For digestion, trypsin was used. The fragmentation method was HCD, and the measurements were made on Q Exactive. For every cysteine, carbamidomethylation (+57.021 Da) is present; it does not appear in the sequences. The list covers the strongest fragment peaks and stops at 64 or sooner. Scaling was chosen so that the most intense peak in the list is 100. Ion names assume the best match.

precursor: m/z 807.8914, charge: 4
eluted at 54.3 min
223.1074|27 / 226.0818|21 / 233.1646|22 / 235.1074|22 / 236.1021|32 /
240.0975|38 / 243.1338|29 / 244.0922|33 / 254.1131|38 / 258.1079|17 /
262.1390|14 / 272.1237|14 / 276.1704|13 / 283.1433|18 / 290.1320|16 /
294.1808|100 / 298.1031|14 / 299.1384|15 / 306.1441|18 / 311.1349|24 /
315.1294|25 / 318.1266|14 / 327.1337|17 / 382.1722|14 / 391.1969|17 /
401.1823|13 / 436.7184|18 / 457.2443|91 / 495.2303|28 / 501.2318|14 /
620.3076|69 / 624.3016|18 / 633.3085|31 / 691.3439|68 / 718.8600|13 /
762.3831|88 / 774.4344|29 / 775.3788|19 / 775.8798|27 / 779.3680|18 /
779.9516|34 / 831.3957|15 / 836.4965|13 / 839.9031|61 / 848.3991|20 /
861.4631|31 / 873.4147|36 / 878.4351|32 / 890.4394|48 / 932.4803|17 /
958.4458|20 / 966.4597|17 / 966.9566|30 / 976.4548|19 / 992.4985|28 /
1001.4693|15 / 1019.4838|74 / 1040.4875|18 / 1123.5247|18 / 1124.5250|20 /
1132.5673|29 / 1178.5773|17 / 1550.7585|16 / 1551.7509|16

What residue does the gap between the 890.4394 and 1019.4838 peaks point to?
The separation is 129.0444, consistent with glutamate (E) at residue mass 129.0426.

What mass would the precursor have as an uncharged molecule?
Result 3227.536 Da; calc: (m/z − 1.00728) × 4.

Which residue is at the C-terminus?
The residue is lysine (K).

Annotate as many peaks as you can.
internal NE-H2O (226.0818) | internal SF (235.1074) | internal EQ-H2O (240.0975) | internal LE (243.1338) | internal NE (244.0922) | internal PSS-H2O (254.1131) | internal EQ (258.1079) | internal PSS (272.1237) | y2-H2O (276.1704) | internal MW-CO (290.1320) | y2 (294.1808) | internal YY-CO (299.1384) | internal AAY (306.1441) | internal ANE (315.1294) | internal MW (318.1266) | internal YY (327.1337) | y3 (457.2443) | b4 (495.2303) | y4 (620.3076) | b11-H2O++ (624.3016) | b11++ (633.3085) | y5 (691.3439) | b7 (762.3831) | b14++ (775.3788) | y13++ (775.8798) | b15-NH3++ (831.3957) | b15++ (839.9031) | b8 (861.4631) | y7-NH3 (873.4147) | y7 (890.4394) | b18-H2O++ (966.4597) | b18-NH3++ (966.9566) | b9 (992.4985) | y8-H2O (1001.4693) | y8 (1019.4838) | b19-NH3++ (1040.4875) | y9 (1132.5673) | b10 (1178.5773) | y13 (1550.7585) | y13 isotope (1551.7509)

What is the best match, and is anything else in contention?
DKNHPAVVMWSVANEPSSFLEQAAYYFK
Probability correct: 99%

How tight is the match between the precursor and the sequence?
Calculated m/z 807.8919 implies an error of -0.7 ppm.

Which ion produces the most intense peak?
Assignment for m/z 294.1808: y2, i.e. the last 2 residues (FK), charge 1+.

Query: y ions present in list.
y2, y3, y4, y5, y7, y8, y9 and y13.

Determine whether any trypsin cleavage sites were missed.
The enzyme failed to cut after K2, giving a count of 1.